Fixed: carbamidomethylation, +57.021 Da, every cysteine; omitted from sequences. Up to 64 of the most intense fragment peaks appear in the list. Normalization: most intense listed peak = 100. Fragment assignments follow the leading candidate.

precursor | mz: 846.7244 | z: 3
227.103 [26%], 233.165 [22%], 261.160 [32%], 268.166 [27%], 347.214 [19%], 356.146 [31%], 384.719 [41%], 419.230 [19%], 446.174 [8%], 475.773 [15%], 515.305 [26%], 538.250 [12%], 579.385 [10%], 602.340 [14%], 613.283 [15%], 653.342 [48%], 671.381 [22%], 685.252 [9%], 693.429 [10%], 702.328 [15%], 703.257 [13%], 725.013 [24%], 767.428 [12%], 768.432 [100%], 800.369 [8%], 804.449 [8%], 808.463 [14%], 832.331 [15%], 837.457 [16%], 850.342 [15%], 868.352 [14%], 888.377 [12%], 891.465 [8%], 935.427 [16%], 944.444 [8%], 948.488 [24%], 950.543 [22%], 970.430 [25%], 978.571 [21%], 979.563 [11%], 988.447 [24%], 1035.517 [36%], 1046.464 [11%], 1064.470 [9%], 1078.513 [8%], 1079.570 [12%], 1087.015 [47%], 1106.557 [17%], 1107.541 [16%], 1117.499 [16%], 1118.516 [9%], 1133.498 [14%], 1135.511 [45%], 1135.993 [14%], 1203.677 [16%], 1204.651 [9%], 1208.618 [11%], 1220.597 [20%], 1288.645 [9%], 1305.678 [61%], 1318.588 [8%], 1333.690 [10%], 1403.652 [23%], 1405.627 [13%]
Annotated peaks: 671.381 -> y6, 768.432 -> y7 +P, 384.719 -> y7++, 935.427 -> y8 +S(ph), 1403.652 -> y12, 702.328 -> y12++, 1135.993 -> y20++, 268.166 -> b3 +APV, 800.369 -> b8, 988.447 -> b10 +ST, 1135.511 -> b11 +F, 837.457 -> y8-H3PO4, 419.230 -> y8-H3PO4++, 950.543 -> y9-H3PO4, 475.773 -> y9-H3PO4++, 1079.570 -> y10-H3PO4, 1208.618 -> y11-H3PO4, 1305.678 -> y12-H3PO4, 653.342 -> y12-H3PO4++, 944.444 -> y17-H3PO4++, 1087.015 -> y20-H3PO4++, 347.214 -> b4-H2O, 970.430 -> b10-H2O, 1117.499 -> b11-H2O, 227.103 -> internal PE, 356.146 -> internal PEE, 446.174 -> internal PSTC
Putative IDs:
1. APVPSTCSSTFPEELS(ph)PPSHQAK(+4) (99%)
PTMs: phosphorylation on S16 and a SILAC label on K23
Elemental formula: C106H161[2H]4N28O40PS
Matched intensity: 57%
Backbone bonds with an ion: 7 of 22
From protein: Nuclear mitotic apparatus protein 1 (NUMA1, Q14980)
Position in protein: 154-176
Species: Homo sapiens
Neutral mass: 2537.151 Da
Order not shown by the fragments: A1-V3, P4-S8, S9-T10, P12-L15, P18-K23

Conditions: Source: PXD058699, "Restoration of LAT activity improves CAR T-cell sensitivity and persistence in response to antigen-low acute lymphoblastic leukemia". Sample from Homo sapiens. The peptides come from proteins digested with trypsin. Setup: Q Exactive HF-X, HCD.